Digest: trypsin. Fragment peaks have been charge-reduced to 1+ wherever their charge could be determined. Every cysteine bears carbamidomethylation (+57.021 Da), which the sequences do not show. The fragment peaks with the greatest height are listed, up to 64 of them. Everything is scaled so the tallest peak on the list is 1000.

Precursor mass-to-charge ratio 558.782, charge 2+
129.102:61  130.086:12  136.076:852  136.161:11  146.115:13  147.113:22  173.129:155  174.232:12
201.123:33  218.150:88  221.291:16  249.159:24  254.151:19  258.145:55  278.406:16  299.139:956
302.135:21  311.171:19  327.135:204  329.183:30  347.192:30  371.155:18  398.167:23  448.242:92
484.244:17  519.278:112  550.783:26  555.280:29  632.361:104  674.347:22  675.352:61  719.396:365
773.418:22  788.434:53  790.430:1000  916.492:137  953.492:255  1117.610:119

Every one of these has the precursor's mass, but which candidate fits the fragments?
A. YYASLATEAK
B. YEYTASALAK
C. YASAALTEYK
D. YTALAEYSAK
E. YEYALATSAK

Candidate A. Matched b and y ions by option: 11 for A, 3 for B, 2 for C, 3 for D and 3 for E.

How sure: very high
Ion assignments: 129.102 -> y1-H2O | 130.086 -> y1-NH3 | 136.076 -> Imm-Y | 147.113 -> y1 | 201.123 -> y2-NH3 | 218.150 -> y2 | 299.139 -> a2 | 302.135 -> int(ATE) | 327.135 -> b2 | 329.183 -> y3-H2O | 347.192 -> y3 | 398.167 -> b3 | 448.242 -> y4 | 519.278 -> y5 | 632.361 -> y6 | 719.396 -> y7 | 790.430 -> y8 | 953.492 -> y9